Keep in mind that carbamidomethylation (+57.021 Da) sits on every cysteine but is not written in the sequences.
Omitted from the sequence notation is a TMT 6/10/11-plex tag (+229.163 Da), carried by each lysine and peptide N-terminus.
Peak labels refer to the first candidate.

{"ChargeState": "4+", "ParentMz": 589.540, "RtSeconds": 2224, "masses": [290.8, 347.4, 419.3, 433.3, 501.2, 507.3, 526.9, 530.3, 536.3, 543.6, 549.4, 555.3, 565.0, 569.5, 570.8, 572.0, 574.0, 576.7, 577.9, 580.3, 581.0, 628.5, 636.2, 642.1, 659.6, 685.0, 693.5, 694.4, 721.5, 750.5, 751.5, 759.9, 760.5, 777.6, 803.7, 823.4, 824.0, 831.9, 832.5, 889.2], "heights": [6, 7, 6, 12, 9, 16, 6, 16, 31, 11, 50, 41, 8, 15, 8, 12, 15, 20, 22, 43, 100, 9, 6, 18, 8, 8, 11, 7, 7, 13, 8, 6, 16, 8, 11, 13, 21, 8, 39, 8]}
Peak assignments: 433.3 [y3], 580.3 [y4], 290.8 [y4(2+)], 693.5 [y5], 347.4 [y5(2+)], 750.5 [y6], 419.3 [y7(2+)], 628.5 [b4], 659.6 [b10(2+)], 759.9 [b12(2+)], 507.3 [b12(3+)], 803.7 [b13(2+)], 536.3 [b13(3+)], 831.9 [b14(2+)], 555.3 [b14(3+)], 751.5 [y6+i]
Rank 1: AVLDNPHHGFSNSGIM[+15.9949]EER (0.90)
Modifications: oxidation on M16
Elemental formula: C97[13C]4H156N29[15N]O33S
Calculated mass: 2354.1276 Da
Explained intensity: 35%
Bond coverage: 7 of 18
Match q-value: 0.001
Source protein: Torsin-2A (TOR2A, Q5JU69)
Order not shown by the fragments: A1-D4, N5-F10, S11-N12, E17-R19

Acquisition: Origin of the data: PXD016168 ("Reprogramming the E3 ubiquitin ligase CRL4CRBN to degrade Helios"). The biological source of the sample is Homo sapiens. Experimental condition: run type: fraction series; strain: Jurkat; material: cells; health: T-cell acute lymphoblastic leukemia cell line; time: 4 hours; tmt channels: vehicle (DMSO) x3, ALV1 1 µM, ALV2 1 µM; fraction: 23. Enzymatic digestion was performed using trypsin. Precursors were fragmented using CID; instrument: Orbitrap Fusion Lumos. Fragment m/z values are accurate only to about 0.5.